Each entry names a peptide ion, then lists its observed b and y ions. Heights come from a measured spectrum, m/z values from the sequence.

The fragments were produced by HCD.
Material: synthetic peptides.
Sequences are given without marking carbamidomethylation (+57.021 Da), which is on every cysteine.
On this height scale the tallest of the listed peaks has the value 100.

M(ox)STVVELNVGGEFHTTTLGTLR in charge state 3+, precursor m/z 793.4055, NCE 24
pk 175.119 6 <y1> | pk 235.075 26 <b2> | pk 336.122 11 <b3> | pk 435.191 14 <b4> | pk 534.259 9 <b5> | pk 663.302 6 <b6> | pk 666.849 11 <y12^2> | pk 695.360 26 <y13^2> | pk 744.894 14 <y14^2> | pk 776.386 6 <b7> |
pk 801.915 43 <y15^2> | pk 858.457 34 <y16^2> | pk 862.499 6 <y8> | pk 922.979 74 <y17^2> | pk 972.513 100 <y18^2> | pk 999.558 3 <y9> | pk 1022.047 40 <y19^2> | pk 1072.571 29 <y20^2> | pk 1116.087 6 <y21^2> | pk 1389.712 9 <y13>

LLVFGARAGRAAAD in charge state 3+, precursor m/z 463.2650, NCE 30
pk 227.175 10 <b2> | pk 458.241 6 <y10^2> | pk 531.776 30 <y11^2> | pk 581.310 100 <y12^2> | pk 637.852 31 <y13^2>

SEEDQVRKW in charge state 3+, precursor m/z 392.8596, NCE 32
pk 205.097 40 <y1> | pk 217.082 72 <b2> | pk 245.150 1 <y3^2> | pk 294.684 7 <y4^2> | pk 333.192 26 <y2> | pk 346.124 1 <b3> | pk 358.714 39 <y5^2> | pk 416.227 75 <y6^2> | pk 480.749 74 <y7^2> | pk 486.741 1 <b8^2> |
pk 489.293 92 <y3> | pk 545.270 22 <y8^2> | pk 588.362 100 <y4> | pk 716.420 61 <y5> | pk 831.447 58 <y6> | pk 960.490 6 <y7>

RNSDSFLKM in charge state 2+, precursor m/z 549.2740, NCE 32
pk 150.058 5 <y1> | pk 278.153 31 <y2> | pk 280.625 1 <b5^2> | pk 391.237 2 <y3> | pk 473.210 18 <b4> | pk 474.749 1 <b8^2> | pk 560.242 20 <b5> | pk 625.338 2 <y5> | pk 707.311 68 <b6> | pk 820.395 100 <b7> |
pk 948.490 5 <b8>

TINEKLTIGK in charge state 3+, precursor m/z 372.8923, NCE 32
pk 147.113 33 <y1> | pk 159.113 3 <y3^2> | pk 204.134 100 <y2> | pk 215.139 25 <b2> | pk 317.218 33 <y3> | pk 329.182 4 <b3> | pk 330.226 7 <y6^2> | pk 394.747 5 <y7^2> | pk 418.266 47 <y4> | pk 451.769 30 <y8^2> |
pk 457.271 2 <b8^2> | pk 458.225 2 <b4> | pk 508.311 5 <y9^2> | pk 531.350 44 <y5> | pk 586.320 11 <b5> | pk 659.445 38 <y6> | pk 699.404 5 <b6> | pk 788.488 15 <y7> | pk 902.531 6 <y8>

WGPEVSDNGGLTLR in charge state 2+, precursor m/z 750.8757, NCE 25
pk 175.119 4 <y1> | pk 244.108 3 <b2> | pk 288.203 2 <y2> | pk 341.161 1 <b3> | pk 389.251 6 <y3> | pk 470.203 8 <b4> | pk 502.335 1 <y4> | pk 559.356 2 <y5> | pk 569.272 14 <b5> | pk 616.378 8 <y6> |
pk 629.325 100 <y12^2> | pk 656.304 2 <b6> | pk 657.836 20 <y13^2> | pk 730.421 12 <y7> | pk 771.331 3 <b7> | pk 845.448 14 <y8> | pk 932.480 67 <y9> | pk 1031.548 24 <y10> | pk 1160.591 5 <y11> | pk 1257.643 7 <y12> |
pk 1314.665 10 <y13>

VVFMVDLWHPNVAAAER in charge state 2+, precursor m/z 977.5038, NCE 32
pk 175.119 9 <y1> | pk 199.144 17 <b2> | pk 304.162 1 <y2> | pk 346.213 31 <b3> | pk 375.199 3 <y3> | pk 414.222 1 <y8^2> | pk 446.236 5 <y4> | pk 477.253 15 <b4> | pk 482.752 5 <y9^2> | pk 517.273 7 <y5> |
pk 575.791 3 <y10^2> | pk 576.321 5 <b5> | pk 616.341 3 <y6> | pk 632.333 5 <y11^2> | pk 689.847 4 <y12^2> | pk 691.348 14 <b6> | pk 730.384 5 <y7> | pk 739.381 4 <y13^2> | pk 804.432 8 <b7> | pk 804.901 4 <y14^2> |
pk 827.437 100 <y8> | pk 878.435 11 <y15^2> | pk 927.970 2 <y16^2> | pk 964.496 58 <y9> | pk 990.512 5 <b8> | pk 1127.571 7 <b9> | pk 1150.575 29 <y10> | pk 1263.659 9 <y11> | pk 1378.686 17 <y12> | pk 1477.755 8 <y13> |
pk 1608.795 3 <y14>

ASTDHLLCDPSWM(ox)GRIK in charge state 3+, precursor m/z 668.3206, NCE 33
pk 147.113 26 <y1> | pk 159.076 15 <b2> | pk 260.197 3 <y2> | pk 310.681 3 <y5^2> | pk 375.151 3 <b4> | pk 403.721 15 <y6^2> | pk 416.298 3 <y3> | pk 447.237 5 <y7^2> | pk 473.319 42 <y4> | pk 495.763 100 <y8^2> |
pk 507.221 10 <b9^2> | pk 512.210 40 <b5> | pk 599.264 3 <b11^2> | pk 620.355 54 <y5> | pk 625.294 65 <b6> | pk 633.292 4 <y10^2> | pk 689.834 6 <y11^2> | pk 738.378 46 <b7> | pk 746.376 8 <y12^2> | pk 806.434 46 <y6> |
pk 814.905 7 <y13^2> | pk 872.419 9 <y14^2> | pk 893.466 40 <y7> | pk 898.409 19 <b8> | pk 990.519 38 <y8> | pk 1013.436 95 <b9> | pk 1105.546 6 <y9> | pk 1197.521 10 <b11> | pk 1265.577 3 <y10>

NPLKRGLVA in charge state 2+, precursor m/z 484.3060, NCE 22
pk 189.123 19 <y2> | pk 212.103 9 <b2> | pk 325.187 15 <b3> | pk 359.229 2 <y4> | pk 378.758 17 <y7^2> | pk 390.248 18 <b7^2> | pk 427.285 66 <y8^2> | pk 439.782 100 <b8^2> | pk 453.282 4 <b4> | pk 515.330 12 <y5> |
pk 609.383 2 <b5> | pk 643.425 24 <y6> | pk 756.509 9 <y7> | pk 853.562 2 <y8>

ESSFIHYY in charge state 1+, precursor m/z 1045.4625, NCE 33
pk 217.082 5 <b2> | pk 304.114 14 <b3> | pk 345.145 20 <y2> | pk 451.182 31 <b4> | pk 482.203 100 <y3> | pk 564.266 15 <b5> | pk 595.287 9 <y4> | pk 701.325 77 <b6> | pk 742.356 3 <y5> | pk 829.388 3 <y6> |
pk 864.389 30 <b7> | pk 916.420 3 <y7>